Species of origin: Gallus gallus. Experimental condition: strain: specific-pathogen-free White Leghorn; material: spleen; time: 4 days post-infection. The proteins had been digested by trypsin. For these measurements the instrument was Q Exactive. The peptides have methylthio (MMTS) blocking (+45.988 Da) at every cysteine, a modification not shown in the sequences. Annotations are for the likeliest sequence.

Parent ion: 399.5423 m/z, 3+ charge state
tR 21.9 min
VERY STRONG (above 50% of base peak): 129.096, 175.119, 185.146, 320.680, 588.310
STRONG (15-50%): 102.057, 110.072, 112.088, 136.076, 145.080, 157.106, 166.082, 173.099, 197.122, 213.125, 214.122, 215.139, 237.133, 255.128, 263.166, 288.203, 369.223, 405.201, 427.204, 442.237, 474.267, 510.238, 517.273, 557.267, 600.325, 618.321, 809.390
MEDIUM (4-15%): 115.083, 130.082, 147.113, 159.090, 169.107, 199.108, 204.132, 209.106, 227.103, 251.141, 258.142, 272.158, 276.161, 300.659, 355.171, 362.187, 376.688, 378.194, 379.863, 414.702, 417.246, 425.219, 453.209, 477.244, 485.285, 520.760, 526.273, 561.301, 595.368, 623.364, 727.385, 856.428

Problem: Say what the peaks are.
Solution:
175.119 y1+
369.223 y3+
263.166 y4++
320.680 y5++
378.194 y6++
520.760 y9++
442.237 b4+
557.267 b5+
414.702 b7++
425.219 b4-NH3+
112.088 Imm-R-NH3

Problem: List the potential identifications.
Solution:
* RGLDDDRPPR	0.99

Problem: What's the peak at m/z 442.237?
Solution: At m/z 442.237 the ion is b4+, which denotes the first 4 residues (RGLD), charge 1+.

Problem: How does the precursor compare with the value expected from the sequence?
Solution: Expected m/z 399.5425; deviation -0.6 ppm.

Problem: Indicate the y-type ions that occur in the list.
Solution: y1, y3, y4, y5, y6 and y9.

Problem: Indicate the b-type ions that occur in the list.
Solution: b4, b5 and b7.